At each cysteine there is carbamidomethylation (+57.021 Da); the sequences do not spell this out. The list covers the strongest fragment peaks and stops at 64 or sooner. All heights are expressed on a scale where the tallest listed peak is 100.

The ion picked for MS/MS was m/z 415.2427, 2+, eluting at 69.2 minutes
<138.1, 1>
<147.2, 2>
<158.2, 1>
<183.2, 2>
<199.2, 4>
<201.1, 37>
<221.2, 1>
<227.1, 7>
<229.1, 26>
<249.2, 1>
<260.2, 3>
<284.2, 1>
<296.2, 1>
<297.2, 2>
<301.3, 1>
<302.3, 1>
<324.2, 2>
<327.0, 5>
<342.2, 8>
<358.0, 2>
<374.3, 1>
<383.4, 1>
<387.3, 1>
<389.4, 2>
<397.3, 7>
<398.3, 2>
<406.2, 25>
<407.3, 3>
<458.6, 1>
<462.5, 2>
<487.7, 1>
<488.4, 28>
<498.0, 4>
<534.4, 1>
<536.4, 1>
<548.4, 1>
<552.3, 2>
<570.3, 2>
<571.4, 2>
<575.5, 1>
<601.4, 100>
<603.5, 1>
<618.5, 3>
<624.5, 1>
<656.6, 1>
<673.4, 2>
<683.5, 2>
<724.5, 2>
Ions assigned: y2+ +LK 260.2 | y4+ +NN 488.4 | y5+ +L 601.4 | b2+ +DL 229.1 | b3+ +L 342.2 | a2+ 201.1 | prec-H2O++ 406.2
Peptide: DLLNNLK
ID confidence: confident, 99%
Mass error: +0.4 ppm | Intensity explained: 73% | Cleavages seen: 3 of 6 | Protein: PTS system fructose-specific EIIA component (levD, P26379) | Organism: Bacillus subtilis | Precursor neutral mass: 828.471 Da | Order taken from the database: D1-L2, L6-K7

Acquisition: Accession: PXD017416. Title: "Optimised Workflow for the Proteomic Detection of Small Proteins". The sample analysed here came from Bacillus subtilis subsp. subtilis str. 168. Conditions of this sample: strain: 168 trp+; material: cells; extract: trypsin digest; method: LTQ Orbitrap Elite, CID. Protein cleavage by trypsin. The data were collected using CID fragmentation. Expect fragment mass errors of up to 0.5 m/z.